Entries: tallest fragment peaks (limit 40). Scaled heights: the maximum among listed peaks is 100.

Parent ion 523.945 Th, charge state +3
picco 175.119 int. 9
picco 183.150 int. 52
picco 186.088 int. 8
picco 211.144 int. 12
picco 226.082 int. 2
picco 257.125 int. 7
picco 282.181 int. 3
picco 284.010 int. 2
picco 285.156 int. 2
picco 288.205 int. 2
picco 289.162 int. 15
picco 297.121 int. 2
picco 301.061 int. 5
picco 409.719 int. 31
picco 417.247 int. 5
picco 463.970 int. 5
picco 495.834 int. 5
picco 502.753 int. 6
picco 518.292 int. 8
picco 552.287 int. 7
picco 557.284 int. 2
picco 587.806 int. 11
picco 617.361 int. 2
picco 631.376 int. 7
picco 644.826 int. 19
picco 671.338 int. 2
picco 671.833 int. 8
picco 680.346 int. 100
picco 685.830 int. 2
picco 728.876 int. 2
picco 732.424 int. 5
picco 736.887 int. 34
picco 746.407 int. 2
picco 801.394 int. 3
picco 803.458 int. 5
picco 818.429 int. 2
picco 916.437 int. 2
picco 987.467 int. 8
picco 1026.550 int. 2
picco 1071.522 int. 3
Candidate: PIANAVADMLRENR (99%)
Elemental formula: C65H112N22O21S; Calculated monoisotopic mass: 1568.8093 Da; Intensity explained: 83%; Protein: Tropomodulin-4 (TMOD4, Q9NZQ9); Position in protein: 239-252
Annotated peaks: y12^2 (680.346), a2 (183.150), y13^2 (736.887), y6^2 (409.719), y11^2 (644.826), y2 (289.162), b2 (211.144), y10^2 (587.806), y1 (175.119), internal-AN (186.088), y8-NH3 (987.467), y12-NH3^2 (671.833), y9^2 (552.287), internal-ANA (257.125), y8^2 (502.753), b3 (282.181), y7-NH3 (916.437), y4-NH3 (557.284), internal-NAV (285.156), y12-H2O^2 (671.338), y6 (818.429)

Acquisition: The analysed material came from Homo sapiens. Fragmentation by HCD.